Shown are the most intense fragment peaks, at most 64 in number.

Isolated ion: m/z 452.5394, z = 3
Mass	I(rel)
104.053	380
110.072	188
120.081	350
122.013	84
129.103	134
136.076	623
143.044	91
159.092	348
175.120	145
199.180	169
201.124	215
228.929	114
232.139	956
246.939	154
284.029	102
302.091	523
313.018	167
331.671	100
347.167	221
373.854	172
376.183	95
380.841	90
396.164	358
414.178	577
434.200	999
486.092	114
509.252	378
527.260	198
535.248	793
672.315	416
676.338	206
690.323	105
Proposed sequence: EFHIYMTSDGR (confidence 0.99)
Mods: none
Calculated monoisotopic mass: 1354.5976 Da
Precursor error: -0.9 ppm
Intensity explained: 70%
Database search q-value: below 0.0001
Neutral mass: 1354.596 Da
Order not shown by the fragments: E1-H3
Annotation: {"y1": 175.120, "y2": 232.139, "y3": 347.167, "y4": 434.200, "y5": 535.248, "b3": 414.178, "b4": 527.260, "b5": 690.323, "b3-H2O": 396.164, "b4-H2O": 509.252, "b5-H2O": 672.315, "imm. M": 104.053, "imm. H": 110.072, "imm. F": 120.081, "imm. Y": 136.076}

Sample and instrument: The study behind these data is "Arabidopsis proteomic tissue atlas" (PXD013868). In terms of species, the sample is from Arabidopsis thaliana. Sample conditions: strain: Columbia-0; genotype: wild type. Digestion enzyme: trypsin. The mass spectrometer used was Q Exactive HF, with HCD as the fragmentation method.